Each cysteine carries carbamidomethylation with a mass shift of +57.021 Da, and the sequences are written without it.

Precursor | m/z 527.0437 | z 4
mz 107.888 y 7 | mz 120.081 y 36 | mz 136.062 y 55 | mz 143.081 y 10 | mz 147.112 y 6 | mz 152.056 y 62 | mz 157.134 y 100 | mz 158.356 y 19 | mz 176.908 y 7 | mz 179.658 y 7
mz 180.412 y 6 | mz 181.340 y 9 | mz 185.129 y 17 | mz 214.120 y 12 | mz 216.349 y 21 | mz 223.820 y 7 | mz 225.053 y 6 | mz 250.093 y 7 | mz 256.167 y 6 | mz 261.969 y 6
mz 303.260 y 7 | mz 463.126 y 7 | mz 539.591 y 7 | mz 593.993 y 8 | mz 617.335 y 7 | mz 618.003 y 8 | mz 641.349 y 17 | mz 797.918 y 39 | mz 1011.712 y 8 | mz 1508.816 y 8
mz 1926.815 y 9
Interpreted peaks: 157.134: a2 | 797.918: y14^2+ | 120.081: F immonium | 185.129: b2 | 214.120: int(AAA) | 617.335: y17^3+ | 256.167: b3
Peptide call: ALAAALGQIEKQFGKGSIM[Oxidation]R
Estimated probability: 60%
Close rivals: another sequence or form (40%)
Neutral mass: 2104.146 Da

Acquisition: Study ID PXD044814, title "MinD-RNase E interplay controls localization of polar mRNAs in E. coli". The specimen is from Escherichia coli. The sample: strain: chi1488 (minicell-producing); material: minicells (cell poles); extract: anti-GFP pull-down of MS2-GFP-bound RNA, on-bead tryptic digest. Proteolysis: trypsin. Instrument of acquisition: Q Exactive Plus. Fragments with a clear isotope pattern were recalculated as singly charged ions.